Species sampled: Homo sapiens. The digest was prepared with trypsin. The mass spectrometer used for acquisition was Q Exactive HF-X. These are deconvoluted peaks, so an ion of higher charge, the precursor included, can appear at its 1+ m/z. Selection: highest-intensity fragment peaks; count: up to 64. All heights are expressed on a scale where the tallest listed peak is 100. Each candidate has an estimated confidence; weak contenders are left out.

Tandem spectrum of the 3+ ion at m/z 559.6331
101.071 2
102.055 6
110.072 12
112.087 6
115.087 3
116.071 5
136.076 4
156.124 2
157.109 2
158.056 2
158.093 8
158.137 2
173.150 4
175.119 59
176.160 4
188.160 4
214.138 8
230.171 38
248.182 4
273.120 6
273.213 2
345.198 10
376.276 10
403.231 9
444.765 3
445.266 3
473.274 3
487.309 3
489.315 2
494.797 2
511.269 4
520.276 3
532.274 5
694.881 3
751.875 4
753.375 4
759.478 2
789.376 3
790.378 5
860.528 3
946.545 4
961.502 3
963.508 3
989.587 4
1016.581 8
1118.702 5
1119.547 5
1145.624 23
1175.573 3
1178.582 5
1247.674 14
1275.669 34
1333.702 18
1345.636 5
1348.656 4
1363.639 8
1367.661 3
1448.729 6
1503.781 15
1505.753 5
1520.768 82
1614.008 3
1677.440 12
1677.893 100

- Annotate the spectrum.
  175.12 [y1 +R] | 403.23 [y3 +ID] | 532.27 [y4 +E] | 789.38 [y7 +GAE] | 1275.67 [y9 +K[+229.1629]E] | 345.20 [b1 +[+229.1629]-D] | 759.48 [b3 +GK[+229.1629]] | 444.77 [b4 2+ +E] | 473.27 [b5 2+ +G] | 1016.58 [b6 +A] | 1145.62 [b7 +E] | 157.11 [y1-H2O] | 158.09 [y1-NH3] | 273.12 [y2-NH3] | 102.06 [imm. E] | 112.09 [imm. R-NH3] | 230.17 [cleaved tag]

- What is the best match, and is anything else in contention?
  [+229.1629]-DGK[+229.1629]EGAEEIDR, 99%

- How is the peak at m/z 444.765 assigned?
  Peak m/z 444.765 -> b4 2+: the first 4 residues (DGKE), charge 2+.

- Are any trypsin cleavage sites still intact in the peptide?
  The chain stayed uncut after K3, which makes 1.